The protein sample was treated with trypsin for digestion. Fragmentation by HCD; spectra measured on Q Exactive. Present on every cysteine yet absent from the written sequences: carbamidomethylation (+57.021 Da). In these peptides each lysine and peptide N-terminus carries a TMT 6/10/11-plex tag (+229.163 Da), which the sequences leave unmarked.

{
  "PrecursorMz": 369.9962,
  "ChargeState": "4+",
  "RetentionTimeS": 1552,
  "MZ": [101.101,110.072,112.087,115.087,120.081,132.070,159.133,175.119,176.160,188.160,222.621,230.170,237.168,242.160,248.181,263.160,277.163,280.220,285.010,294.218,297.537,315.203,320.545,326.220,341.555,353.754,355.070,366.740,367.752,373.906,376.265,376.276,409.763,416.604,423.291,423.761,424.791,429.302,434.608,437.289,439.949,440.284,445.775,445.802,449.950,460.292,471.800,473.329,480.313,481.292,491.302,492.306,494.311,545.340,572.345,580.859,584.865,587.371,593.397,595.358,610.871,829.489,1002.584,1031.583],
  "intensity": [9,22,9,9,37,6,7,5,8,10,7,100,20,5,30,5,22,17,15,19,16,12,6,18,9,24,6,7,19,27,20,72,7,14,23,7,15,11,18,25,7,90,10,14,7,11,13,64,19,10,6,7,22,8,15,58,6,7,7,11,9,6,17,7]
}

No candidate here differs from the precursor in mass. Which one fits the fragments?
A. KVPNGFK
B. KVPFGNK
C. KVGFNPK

C, that is, KVGFNPK. A count of matched b and y ions gives 3 for A, 3 for B and 5 for C.

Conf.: highly likely, 85%
Peak assignments: 376.276 (y1), 473.329 (y2), 237.168 (y2^2+), 587.371 (y3), 294.218 (b1^2+), 120.081 (immonium F), 230.170 (whole tag)